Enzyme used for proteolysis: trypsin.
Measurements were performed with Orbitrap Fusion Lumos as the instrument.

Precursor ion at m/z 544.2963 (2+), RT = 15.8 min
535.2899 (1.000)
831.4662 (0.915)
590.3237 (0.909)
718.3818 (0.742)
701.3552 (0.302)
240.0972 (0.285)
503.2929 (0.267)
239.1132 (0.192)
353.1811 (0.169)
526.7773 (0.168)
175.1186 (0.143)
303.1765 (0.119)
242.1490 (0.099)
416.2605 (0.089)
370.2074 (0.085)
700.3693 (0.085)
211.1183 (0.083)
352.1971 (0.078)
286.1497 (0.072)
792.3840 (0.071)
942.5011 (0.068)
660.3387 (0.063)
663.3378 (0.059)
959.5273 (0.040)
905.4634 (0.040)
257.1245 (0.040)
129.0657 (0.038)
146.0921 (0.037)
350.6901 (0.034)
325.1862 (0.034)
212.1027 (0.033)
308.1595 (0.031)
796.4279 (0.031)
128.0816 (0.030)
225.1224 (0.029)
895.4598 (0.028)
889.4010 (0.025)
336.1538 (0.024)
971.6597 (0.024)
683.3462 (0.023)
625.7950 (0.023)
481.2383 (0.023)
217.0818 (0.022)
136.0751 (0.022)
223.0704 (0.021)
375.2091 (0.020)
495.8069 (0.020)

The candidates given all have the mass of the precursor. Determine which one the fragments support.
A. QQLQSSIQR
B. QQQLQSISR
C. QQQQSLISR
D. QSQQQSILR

Answer: A (QQLQSSIQR). b and y ion matches: 10 for A, 5 for B, 4 for C and 2 for D.

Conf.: 0.99
Assigned peaks:
535.2899  parent-H2O++
831.4662  y7
590.3237  y5
718.3818  y6
701.3552  y6-NH3
240.0972  b2-NH3
503.2929  y4
239.1132  b2-H2O
353.1811  b3-NH3
175.1186  y1
303.1765  y2
242.1490  int(QL)
416.2605  y3
370.2074  b3
700.3693  y6-H2O
352.1971  b3-H2O
286.1497  y2-NH3
942.5011  y8-NH3
959.5273  y8
257.1245  b2
350.6901  y6-H2O++
895.4598  b8-H2O
481.2383  b4-NH3